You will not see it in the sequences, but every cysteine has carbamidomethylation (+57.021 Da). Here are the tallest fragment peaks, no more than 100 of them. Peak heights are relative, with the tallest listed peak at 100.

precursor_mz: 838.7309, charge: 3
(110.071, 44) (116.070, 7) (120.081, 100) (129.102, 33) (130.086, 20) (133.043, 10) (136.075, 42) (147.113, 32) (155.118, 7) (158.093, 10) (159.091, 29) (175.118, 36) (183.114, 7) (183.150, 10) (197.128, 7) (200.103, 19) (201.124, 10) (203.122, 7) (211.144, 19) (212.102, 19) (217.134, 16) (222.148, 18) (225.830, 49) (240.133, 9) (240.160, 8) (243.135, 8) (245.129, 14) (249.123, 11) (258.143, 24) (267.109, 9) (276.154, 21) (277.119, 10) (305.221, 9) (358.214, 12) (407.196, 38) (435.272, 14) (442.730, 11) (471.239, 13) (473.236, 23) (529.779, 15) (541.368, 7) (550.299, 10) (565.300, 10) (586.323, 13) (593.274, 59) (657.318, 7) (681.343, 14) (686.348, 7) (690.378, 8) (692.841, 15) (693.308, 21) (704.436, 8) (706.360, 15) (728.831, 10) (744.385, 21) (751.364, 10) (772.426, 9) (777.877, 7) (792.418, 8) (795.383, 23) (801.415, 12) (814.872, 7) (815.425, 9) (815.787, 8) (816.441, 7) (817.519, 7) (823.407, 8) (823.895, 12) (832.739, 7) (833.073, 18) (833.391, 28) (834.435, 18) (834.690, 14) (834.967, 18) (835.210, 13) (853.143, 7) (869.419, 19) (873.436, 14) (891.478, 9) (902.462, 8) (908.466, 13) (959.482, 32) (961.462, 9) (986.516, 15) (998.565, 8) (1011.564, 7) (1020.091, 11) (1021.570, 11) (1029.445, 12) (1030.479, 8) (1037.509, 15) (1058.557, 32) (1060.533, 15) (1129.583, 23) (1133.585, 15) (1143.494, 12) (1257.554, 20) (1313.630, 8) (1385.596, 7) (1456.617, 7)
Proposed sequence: LPFLDSQTGVAQNNCYIWMEK
Match confidence: 0.99
Mods: only the fixed ones
Chemical formula: C112H168N28O34S2
Monoisotopic mass: 2513.1719 Da
Precursor mass error: -0.4 ppm
Matched intensity: 49%
Bonds covered: 17 of 20
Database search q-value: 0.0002
Residues the ladder does not order: L1-P2, L4-D5, S6-Q7
Identified fragments:
- imm F, 120.08
- y1-H2O, 129.10
- y1-NH3, 130.09
- imm C(cam), 133.04
- imm Y, 136.08
- y1, 147.11
- imm W, 159.09
- a2, 183.15
- int(AQ), 200.10
- b2, 211.14
- int(PF-CO), 217.13
- int(PF), 245.13
- y2-H2O, 258.14
- y2, 276.15
- b3, 358.21
- y3, 407.20
- int(PFLD), 473.24
- b5, 586.32
- y4, 593.27
- y10++, 693.31
- y5, 706.36
- y11++, 728.83
- b7, 801.42
- prec-H2O+++, 832.74
- prec-H2O+++ isotope, 833.07
- y6, 869.42
- b8, 902.46
- b9, 959.48
- y7, 1029.45
- b10, 1058.56
- b11, 1129.58
- y8, 1143.49
- y9, 1257.55
- y10, 1385.60
- y11, 1456.62

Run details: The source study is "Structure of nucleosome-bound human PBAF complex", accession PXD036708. Sample from Homo sapiens. Structural study of the recombinant 13-subunit human PBAF chromatin remodeling complex bound to an in vitro acetylated nucleosome in the ADP-BeF3 state. Cross-linking mass spectrometry of the PBAF-nucleosome complex supported cryo-EM model building; the three runs are repeat injections of one cross-linked sample. PBAF (expressed in Expi293F cells) mixed 1:1 with acetylated nucleosome plus ADP-BeF3, cross-linked with DSS, acetone precipitated, reduced, alkylated, trypsin digested, C18 desalted; EASY-nLC, Q Exactive DDA, pLink2 analysis. Sample conditions: strain: Expi293F; material: purified recombinant PBAF complex bound to acetylated nucleosome; treatment: DSS cross-linking with ADP-BeF3. The proteins had been digested by trypsin. The mass spectrometer used was Q Exactive, with HCD as the fragmentation method.